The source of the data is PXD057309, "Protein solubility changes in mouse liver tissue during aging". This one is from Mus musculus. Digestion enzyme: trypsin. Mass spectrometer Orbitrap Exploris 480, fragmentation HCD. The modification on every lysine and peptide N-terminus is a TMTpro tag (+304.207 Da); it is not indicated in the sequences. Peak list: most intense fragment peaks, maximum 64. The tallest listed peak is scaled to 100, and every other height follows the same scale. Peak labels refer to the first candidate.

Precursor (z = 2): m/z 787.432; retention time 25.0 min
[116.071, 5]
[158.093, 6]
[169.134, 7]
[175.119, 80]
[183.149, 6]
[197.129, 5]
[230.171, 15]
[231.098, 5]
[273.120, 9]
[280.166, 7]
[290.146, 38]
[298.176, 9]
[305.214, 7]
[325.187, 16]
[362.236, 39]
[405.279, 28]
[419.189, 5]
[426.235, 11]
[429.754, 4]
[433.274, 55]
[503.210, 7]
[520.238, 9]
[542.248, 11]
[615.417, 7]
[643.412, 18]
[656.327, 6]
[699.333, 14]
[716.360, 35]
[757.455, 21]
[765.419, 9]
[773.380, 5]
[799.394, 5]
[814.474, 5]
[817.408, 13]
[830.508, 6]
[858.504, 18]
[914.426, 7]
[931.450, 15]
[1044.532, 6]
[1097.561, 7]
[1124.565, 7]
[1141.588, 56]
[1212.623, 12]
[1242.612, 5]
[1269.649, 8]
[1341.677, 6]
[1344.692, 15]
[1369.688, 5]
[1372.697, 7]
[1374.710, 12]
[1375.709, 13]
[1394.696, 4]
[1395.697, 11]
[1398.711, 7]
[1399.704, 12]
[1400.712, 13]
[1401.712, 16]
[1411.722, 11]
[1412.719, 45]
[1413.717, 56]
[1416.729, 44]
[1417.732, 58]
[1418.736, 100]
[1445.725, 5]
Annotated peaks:
- 175.12: y1 +R
- 290.15: y2 +D
- 419.19: y3 +E
- 520.24: y4 +T
- 716.36: y6 +PV
- 817.41: y7 +T
- 931.45: y8 +N
- 1044.53: y9 +L
- 1141.59: y10 +P
- 1212.62: y11 +A
- 362.24: b1 +G
- 433.27: b2 +A
- 643.41: b4 +PL
- 757.46: b5 +N
- 858.50: b6 +T
- 158.09: y1-NH3
- 273.12: y2-NH3
- 503.21: y4-NH3
- 699.33: y6-NH3
- 799.39: y7-H2O
- 914.43: y8-NH3
- 1124.57: y10-NH3
- 405.28: a2
- 615.42: a4
- 830.51: a6
- 169.13: PV-CO internal
- 197.13: PV internal
- 231.10: TE internal
- 280.17: TPV-H2O internal
- 298.18: TPV internal
- 325.19: PLN internal
- 426.24: PLNT internal
- 542.25: PVTED internal
- 305.21: intact tag
What it could be:
1) GAPLNTPVTEDR (near certain)
Calculated monoisotopic mass: 1572.8432 Da; Matched intensity: 53%; Bond coverage: 10 of 11; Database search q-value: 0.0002; Precursor neutral mass: 1572.849 Da